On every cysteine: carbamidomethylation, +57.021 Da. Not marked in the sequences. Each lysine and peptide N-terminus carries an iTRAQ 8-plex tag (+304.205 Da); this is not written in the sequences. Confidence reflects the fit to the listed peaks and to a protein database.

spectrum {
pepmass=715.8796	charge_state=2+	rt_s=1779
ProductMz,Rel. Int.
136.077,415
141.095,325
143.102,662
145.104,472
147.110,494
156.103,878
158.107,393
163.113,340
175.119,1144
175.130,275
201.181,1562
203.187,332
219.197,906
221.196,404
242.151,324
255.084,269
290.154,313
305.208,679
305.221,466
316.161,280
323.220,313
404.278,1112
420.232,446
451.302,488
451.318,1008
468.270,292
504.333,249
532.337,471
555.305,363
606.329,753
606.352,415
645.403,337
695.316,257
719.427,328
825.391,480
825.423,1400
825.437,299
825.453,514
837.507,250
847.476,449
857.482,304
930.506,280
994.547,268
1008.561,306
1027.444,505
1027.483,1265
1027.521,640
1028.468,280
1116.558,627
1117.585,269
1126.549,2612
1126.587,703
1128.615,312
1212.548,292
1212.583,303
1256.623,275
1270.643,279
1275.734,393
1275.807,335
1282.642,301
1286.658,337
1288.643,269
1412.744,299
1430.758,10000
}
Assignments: y1 +R = 175.119; y6 = 825.423; y8 +SD = 1027.483; b1 +V = 404.278; b3 +SD = 606.329; b4 +I = 719.427; b5 +Q = 847.476; b6 +F = 994.547; b8 +FD = 1256.623; y5-17 = 695.316; parent = 1430.758
Sequence: VSDIQFFDR
How sure: 99%
Other contenders: nothing close
Theoretical neutral mass: 1429.7508 Da; Mass error: -4.3 ppm; Share of listed intensity explained: 40%

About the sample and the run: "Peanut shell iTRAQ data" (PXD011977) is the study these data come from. Taxonomy: Arachis hypogaea. Sample details: run type: fraction series; material: shell; extract: high-pH reversed-phase peptide fraction; itraq channels: mixed treatment conditions. Cleaved with trypsin. Acquisition was done on TripleTOF 5600.